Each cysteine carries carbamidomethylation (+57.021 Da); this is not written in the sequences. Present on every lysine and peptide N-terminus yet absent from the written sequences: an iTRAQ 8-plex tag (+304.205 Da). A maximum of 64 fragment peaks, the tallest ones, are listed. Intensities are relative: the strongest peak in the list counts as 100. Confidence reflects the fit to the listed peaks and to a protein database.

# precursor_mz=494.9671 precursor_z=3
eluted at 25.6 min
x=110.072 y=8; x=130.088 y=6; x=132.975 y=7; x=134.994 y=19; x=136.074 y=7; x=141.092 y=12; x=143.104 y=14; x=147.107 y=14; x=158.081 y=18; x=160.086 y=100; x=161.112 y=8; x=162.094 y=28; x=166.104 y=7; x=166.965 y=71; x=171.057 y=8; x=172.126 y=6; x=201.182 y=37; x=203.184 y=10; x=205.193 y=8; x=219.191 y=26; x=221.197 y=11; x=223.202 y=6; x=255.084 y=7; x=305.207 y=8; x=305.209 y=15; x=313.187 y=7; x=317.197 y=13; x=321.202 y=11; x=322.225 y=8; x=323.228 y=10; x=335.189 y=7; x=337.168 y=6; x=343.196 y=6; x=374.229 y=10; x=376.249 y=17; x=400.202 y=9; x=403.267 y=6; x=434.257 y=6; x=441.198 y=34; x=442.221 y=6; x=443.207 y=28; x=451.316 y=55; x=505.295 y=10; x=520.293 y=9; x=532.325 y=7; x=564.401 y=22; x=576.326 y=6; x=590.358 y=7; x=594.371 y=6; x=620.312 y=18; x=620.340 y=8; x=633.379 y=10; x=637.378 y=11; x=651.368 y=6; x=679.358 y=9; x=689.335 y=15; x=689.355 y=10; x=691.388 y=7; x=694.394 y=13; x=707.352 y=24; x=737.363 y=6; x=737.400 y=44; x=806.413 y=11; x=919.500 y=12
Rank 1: AEDSVLLK (prob. 99%)
Molecular formula: C52[13C]14H115N15[15N]2O20
Calculated mass: 1481.8915 Da
Backbone bonds with an ion: 7 of 7
Source protein: Protein Hook homolog 3 (Hook3, Q8BUK6)
Protein positions: 538-545
Residues the ladder does not order: none
Assigned peaks: 305.209 = whole tag | 376.249 = b1+ | 451.316 = y1+ | 505.295 = b2+ | 564.401 = y2+ | 620.312 = b3+ | 679.358 = a4+ | 689.335 = b4-H2O+ | 707.352 = b4+ | 806.413 = b5+ | 919.500 = b6+

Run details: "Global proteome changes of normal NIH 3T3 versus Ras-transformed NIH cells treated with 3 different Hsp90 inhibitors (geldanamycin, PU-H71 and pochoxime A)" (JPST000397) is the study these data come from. The sample analysed here came from Mus musculus. Conditions of this sample: material: cultured fibroblast cells; time: 24 h treatment; medium: DMEM with 10% fetal bovine serum; mixed in run: normal NIH-3T3 and Ras-transformed NIH-3T3 cells treated with vehicle (DMSO), geldanamycin, PU-H71 or pochoxime A. For digestion, trypsin was used. The mass spectrometer was TripleTOF 5600.